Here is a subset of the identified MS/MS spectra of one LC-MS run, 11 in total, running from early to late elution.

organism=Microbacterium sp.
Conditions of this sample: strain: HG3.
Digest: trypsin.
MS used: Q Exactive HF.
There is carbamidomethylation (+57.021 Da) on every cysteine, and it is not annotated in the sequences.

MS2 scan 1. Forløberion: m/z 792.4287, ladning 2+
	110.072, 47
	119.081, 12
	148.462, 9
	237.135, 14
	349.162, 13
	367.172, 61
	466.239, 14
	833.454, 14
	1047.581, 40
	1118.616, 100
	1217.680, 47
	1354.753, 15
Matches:
* TQHVATLNGTLATTR [0.90]
Modified residues: none | From protein: Serine--tRNA ligase (serS, A0AAD3X2E1) | Protein positions: 382-396 | Observed mass: 1582.843 Da
Fragment assignments:
m/z 110.072: immonium H
m/z 237.135: HV internal
m/z 349.162: b3-H2O
m/z 367.172: b3
m/z 466.239: b4
m/z 833.454: y8
m/z 1047.581: y10
m/z 1118.616: y11
m/z 1217.680: y12
m/z 1354.753: y13

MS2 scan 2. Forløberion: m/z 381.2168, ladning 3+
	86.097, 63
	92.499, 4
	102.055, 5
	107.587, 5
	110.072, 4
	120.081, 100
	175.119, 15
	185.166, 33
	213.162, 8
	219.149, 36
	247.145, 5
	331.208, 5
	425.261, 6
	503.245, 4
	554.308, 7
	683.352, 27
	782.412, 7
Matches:
* FVLVEEHIR [0.99]
Modified residues: none | Observed mass: 1140.629 Da
Fragment assignments:
m/z 86.097: immonium L/I
m/z 102.055: immonium E
m/z 110.072: immonium H
m/z 120.081: immonium F
m/z 175.119: y1
m/z 185.166: VL-CO internal
m/z 213.162: VL internal
m/z 219.149: a2
m/z 247.145: b2
m/z 425.261: y3
m/z 554.308: y4
m/z 683.352: y5
m/z 782.412: y6

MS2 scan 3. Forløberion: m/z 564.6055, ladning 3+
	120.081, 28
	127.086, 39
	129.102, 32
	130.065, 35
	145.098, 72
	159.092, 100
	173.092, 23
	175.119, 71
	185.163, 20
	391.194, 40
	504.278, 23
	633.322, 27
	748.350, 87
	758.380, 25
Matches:
* TADRISGGWDELTDR [0.99]
Modified residues: none | Observed mass: 1690.795 Da
Fragment assignments:
m/z 145.098: a2
m/z 159.092: immonium W
m/z 173.092: b2
m/z 175.119: y1
m/z 391.194: y3
m/z 504.278: y4
m/z 633.322: y5
m/z 748.350: y6
m/z 758.380: b8

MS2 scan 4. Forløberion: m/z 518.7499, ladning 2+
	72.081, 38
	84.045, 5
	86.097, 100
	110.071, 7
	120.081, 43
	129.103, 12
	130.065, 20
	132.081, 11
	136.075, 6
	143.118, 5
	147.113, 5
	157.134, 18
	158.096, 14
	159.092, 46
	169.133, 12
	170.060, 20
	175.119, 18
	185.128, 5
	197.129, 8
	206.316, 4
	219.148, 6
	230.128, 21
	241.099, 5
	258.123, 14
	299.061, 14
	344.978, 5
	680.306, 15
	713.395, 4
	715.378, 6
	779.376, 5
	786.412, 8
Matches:
* WAVWEM(ox)AK [0.90]
Modified residues: oxidation on M6 | Observed mass: 1035.485 Da
Fragment assignments:
m/z 72.081: immonium V
m/z 84.045: immonium E-H2O
m/z 129.103: y1-H2O
m/z 147.113: y1
m/z 159.092: immonium W
m/z 230.128: a2
m/z 258.123: b2
m/z 680.306: y5
m/z 715.378: y6-CH4SO
m/z 779.376: y6
m/z 786.412: y7-CH4SO

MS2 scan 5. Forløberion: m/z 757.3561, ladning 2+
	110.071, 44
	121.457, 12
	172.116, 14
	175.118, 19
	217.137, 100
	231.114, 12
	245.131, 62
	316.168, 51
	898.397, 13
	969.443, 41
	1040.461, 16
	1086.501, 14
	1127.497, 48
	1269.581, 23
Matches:
* MLAASAAMDYEAAAK [0.90]
Modified residues: none | From protein: UvrABC system protein C (uvrC, A0A4Y4B2Y4) | Protein positions: 218-232 | Observed mass: 1512.698 Da
Fragment assignments:
m/z 217.137: a2
m/z 245.131: b2
m/z 316.168: b3
m/z 898.397: y8
m/z 969.443: y9
m/z 1040.461: y10
m/z 1127.497: y11
m/z 1269.581: y13

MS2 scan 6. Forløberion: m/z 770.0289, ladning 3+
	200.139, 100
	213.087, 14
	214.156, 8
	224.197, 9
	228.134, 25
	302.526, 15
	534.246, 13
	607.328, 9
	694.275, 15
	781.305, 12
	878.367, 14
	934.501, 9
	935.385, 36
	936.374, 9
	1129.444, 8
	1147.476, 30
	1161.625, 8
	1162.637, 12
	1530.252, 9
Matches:
* NIGEIGHIIVDPDGPSCACGAR [0.90]
Modified residues: only the fixed ones | Observed mass: 2307.065 Da
Fragment assignments:
m/z 200.139: a2
m/z 213.087: DP internal
m/z 228.134: b2
m/z 534.246: y5
m/z 694.275: y6
m/z 781.305: y7
m/z 878.367: y8
m/z 935.385: y9
m/z 1129.444: y11-H2O
m/z 1147.476: y11
m/z 1161.625: b11
m/z 1162.637: b11 isotope

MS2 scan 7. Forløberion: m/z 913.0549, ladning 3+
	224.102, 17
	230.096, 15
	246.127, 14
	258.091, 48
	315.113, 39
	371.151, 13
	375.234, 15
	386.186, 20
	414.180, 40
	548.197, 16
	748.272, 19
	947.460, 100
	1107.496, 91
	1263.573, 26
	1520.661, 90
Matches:
* CLNCAEGPTDVPCGVCPSCVELSR [0.90]
Modified residues: only the fixed ones | Observed mass: 2736.143 Da
Fragment assignments:
m/z 230.096: PC-CO internal
m/z 246.127: a2
m/z 258.091: PC internal
m/z 315.113: PCG internal
m/z 375.234: y3
m/z 414.180: VPCG internal
m/z 548.197: b4
m/z 748.272: b6
m/z 947.460: y8
m/z 1107.496: y9
m/z 1263.573: y11
m/z 1520.661: y13

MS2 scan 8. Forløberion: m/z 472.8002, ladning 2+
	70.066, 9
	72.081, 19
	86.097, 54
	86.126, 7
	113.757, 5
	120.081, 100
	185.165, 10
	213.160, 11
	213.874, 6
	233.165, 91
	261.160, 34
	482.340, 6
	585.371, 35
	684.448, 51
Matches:
* FLVLLRPS [0.90]
Modified residues: none | Observed mass: 943.586 Da
Fragment assignments:
m/z 70.066: immonium P
m/z 72.081: immonium V
m/z 86.097: immonium L/I
m/z 120.081: immonium F
m/z 185.165: LV-CO internal
m/z 213.160: LV internal
m/z 233.165: a2
m/z 261.160: b2
m/z 585.371: y5
m/z 684.448: y6

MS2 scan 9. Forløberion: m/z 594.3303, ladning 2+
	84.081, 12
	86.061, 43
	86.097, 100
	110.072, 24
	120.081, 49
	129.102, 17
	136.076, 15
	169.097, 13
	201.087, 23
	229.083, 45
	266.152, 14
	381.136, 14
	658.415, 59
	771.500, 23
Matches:
* (ac)-ADSTLALDVLK [0.90]
Modified residues: acetylation on the N-terminus | Observed mass: 1186.646 Da
Fragment assignments:
m/z 84.081: immonium K-NH3
m/z 86.061: a1
m/z 86.097: immonium L/I
m/z 129.102: y1-H2O
m/z 201.087: a2
m/z 229.083: b2
m/z 658.415: y6
m/z 771.500: y7

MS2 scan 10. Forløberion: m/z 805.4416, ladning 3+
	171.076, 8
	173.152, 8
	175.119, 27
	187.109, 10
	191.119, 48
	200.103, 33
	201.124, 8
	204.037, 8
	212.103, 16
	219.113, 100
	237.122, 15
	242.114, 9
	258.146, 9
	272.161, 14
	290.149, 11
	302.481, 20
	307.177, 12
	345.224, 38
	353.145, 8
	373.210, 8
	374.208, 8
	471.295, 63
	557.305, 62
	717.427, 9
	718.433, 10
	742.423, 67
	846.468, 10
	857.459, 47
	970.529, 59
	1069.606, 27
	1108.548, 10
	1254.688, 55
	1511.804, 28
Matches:
* FAAQTSAILGSIGQVIDGKPDAVR [0.90]
Modified residues: none | Observed mass: 2413.303 Da
Fragment assignments:
m/z 175.119: y1
m/z 191.119: a2
m/z 200.103: AQ internal
m/z 201.124: SI internal
m/z 219.113: b2
m/z 258.146: LGS internal
m/z 272.161: SAI internal
m/z 290.149: b3
m/z 345.224: y3
m/z 373.210: TSAI internal
m/z 557.305: y5
m/z 742.423: y7
m/z 857.459: y8
m/z 970.529: y9
m/z 1069.606: y10
m/z 1254.688: y12
m/z 1511.804: y15

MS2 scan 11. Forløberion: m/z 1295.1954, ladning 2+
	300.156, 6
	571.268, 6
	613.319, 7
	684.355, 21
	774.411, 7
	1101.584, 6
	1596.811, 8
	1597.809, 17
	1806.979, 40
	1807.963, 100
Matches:
* DAILEAAVPLPVSPDVLDIVGTGGDR [0.90]
Modified residues: none | Observed mass: 2588.376 Da
Fragment assignments:
m/z 300.156: b3
m/z 613.319: b6
m/z 684.355: b7
m/z 774.411: y8
m/z 1101.584: y11
m/z 1596.811: y16
m/z 1806.979: y18